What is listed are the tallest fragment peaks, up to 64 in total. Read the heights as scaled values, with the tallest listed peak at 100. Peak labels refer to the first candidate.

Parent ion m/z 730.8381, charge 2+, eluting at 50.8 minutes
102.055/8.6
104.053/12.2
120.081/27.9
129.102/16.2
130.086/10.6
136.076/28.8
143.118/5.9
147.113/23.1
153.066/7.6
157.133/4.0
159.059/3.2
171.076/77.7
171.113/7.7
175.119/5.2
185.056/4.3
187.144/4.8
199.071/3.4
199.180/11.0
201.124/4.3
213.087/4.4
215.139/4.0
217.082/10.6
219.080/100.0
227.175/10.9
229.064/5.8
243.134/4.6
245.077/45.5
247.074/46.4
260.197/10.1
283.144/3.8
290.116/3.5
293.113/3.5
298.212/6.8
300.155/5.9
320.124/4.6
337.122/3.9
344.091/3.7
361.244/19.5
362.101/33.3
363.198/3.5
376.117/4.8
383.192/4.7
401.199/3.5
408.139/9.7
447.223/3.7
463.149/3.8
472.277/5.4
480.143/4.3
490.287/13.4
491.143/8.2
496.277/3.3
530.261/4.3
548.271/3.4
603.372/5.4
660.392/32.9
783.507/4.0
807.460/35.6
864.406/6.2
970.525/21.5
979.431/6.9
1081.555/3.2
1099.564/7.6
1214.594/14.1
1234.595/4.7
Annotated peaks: a2 (219.080); b2 (247.074); int. DE (245.077); y7 (807.460); b3 (362.101); y6 (660.392); imm. Y (136.076); imm. F (120.081); y1 (147.113); y8 (970.525); y3 (361.244); y1-H2O (129.102); y10 (1214.594); y4 (490.287); imm. M (104.053); y1-NH3 (130.086); int. DE-CO (217.082); y2 (260.197); int. DEY (408.139); imm. E (102.055); b4 (491.143); int. GL (171.113); y9 (1099.564); int. GL-CO (143.118); int. GLE (300.155); b2-H2O (229.064); y5 (603.372); y4-H2O (472.277); int. MDE (376.117); int. TL-CO (187.144); int. LE (243.134); int. TL (215.139); a4 (463.149); int. FGLE (447.223); b3-H2O (344.091); int. GLET (401.199); int. EY (293.113); y9-H2O (1081.555)
ID: DMDEYFGLETLK
Probability correct: 99%
Monoisotopic mass: 1459.6541 Da; Explained intensity: 75%; From protein: Small ribosomal subunit protein uS9 (rpsI, C7G8L2); Organism: Roseburia intestinalis; Stretches of unproven order: D1-M2

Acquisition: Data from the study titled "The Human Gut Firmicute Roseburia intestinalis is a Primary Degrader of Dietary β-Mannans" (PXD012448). The sample under study is from Roseburia intestinalis L1-82. Recorded for this sample: strain: L1-82; genome: PRJNA30005; medium: YCFA with 0.5% acetylated galactoglucomannan; time: mid-exponential phase. Enzymatic digestion was performed using trypsin. Data were collected with HCD fragmentation on Q Exactive.